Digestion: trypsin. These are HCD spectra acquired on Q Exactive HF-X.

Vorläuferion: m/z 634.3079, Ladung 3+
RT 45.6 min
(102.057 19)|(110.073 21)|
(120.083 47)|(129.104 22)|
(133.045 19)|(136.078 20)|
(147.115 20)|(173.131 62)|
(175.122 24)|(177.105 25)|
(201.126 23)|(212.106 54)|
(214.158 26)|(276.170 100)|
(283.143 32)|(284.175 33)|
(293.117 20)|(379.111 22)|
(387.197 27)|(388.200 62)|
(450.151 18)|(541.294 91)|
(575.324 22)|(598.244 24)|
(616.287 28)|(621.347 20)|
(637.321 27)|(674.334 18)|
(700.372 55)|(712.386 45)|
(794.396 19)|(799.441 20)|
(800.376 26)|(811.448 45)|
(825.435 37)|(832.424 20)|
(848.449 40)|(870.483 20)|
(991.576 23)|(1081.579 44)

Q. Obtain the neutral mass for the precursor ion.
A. 1899.902 Da, calculated as (m/z − 1.00728) × 3.

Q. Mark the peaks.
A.
102.057  imm. E
110.073  imm. H
129.104  y1-H2O+
133.045  imm. C(cam)
147.115  y1+
283.143  internal-PNA
284.175  y2+
379.111  b2+
450.151  b3+
541.294  y10++
700.372  y6+
799.441  y7+
870.483  y8+
1081.579  y10+

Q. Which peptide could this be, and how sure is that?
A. W[Dioxidation]C[Carbamidomethyl]AAEGLPNAVTLSDHK (confidence 0.90)

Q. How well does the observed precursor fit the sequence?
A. Since the calculated m/z is 634.3001, the error works out to +12.3 ppm.

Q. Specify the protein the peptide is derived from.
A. Thiol peroxidase (tpx, A0A291KH58, Brochothrix thermosphacta), residues 94 to 110.

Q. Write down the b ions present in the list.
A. b2 and b3.

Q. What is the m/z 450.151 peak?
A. The peak at m/z 450.151 comes from b3+, that is, the first 3 residues (WCA), charge 1+.